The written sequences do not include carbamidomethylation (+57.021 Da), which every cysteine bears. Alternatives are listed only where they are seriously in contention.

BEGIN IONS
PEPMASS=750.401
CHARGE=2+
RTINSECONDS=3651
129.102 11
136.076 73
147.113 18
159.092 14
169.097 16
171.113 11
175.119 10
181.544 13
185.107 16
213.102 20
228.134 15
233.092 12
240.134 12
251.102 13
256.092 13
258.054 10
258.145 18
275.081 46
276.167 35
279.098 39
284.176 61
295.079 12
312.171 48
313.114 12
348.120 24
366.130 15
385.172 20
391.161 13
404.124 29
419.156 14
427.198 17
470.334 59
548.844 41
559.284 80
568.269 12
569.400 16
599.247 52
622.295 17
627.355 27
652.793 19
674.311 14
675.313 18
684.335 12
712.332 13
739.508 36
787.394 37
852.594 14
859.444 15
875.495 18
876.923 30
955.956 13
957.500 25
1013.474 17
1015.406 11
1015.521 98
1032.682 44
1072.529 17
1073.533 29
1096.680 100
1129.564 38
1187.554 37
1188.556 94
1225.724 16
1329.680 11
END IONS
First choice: NCEPM[Oxidation]IGLVPILK
Confidence in the match: 75%
Fragment matches: 1096.680 (y10), 470.334 (y4), 275.081 (b2), 1032.682 (y10-CH4SO), 548.844 (y10++), 739.508 (y7), 404.124 (b3), 627.355 (int PM[Oxidation]IGLV), 147.113 (y1), 1225.724 (y11), 569.400 (y5), 852.594 (y8), 129.102 (y1-H2O), 258.054 (b2-NH3)

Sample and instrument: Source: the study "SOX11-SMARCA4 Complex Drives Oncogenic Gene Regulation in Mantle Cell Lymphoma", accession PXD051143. The material is from Homo sapiens. The proteins were cleaved with trypsin. Peptides were fragmented with HCD and the spectra were recorded on Orbitrap Fusion Lumos.